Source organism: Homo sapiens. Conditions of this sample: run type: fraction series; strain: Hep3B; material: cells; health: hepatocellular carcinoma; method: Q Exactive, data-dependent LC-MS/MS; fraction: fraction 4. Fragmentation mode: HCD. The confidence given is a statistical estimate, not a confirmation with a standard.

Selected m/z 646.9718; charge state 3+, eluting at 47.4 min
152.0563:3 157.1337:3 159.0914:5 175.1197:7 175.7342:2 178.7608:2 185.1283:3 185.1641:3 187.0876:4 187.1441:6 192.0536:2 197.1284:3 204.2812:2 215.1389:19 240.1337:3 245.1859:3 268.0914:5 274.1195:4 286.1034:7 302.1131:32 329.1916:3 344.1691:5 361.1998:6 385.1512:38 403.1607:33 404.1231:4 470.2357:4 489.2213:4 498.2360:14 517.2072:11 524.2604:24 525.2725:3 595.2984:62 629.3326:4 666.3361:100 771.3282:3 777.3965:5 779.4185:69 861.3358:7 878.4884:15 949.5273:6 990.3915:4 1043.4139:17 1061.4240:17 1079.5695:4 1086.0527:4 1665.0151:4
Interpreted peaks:
157.1337 int(LA-CO)
159.0914 W immonium
175.1197 y1
185.1283 int(LA)
274.1195 int(C[Carbamidomethyl]L)
344.1691 y2-NH3
361.1998 y2
404.1231 b4
517.2072 b5
524.2604 y3
595.2984 y4
666.3361 y5
779.4185 y6
861.3358 b8
878.4884 y7
949.5273 y8
990.3915 b9
1043.4139 b10-H2O
1061.4240 b10
Proposed peptide: ADGC[Carbamidomethyl]LSQEEAVLAAYWR (prob. 99%)
Modified residues: carbamidomethylation on C4
Formula: C84H127N23O28S
Calculated mass: 1937.8942 Da
Order taken from the database: A1-C4, S6-E8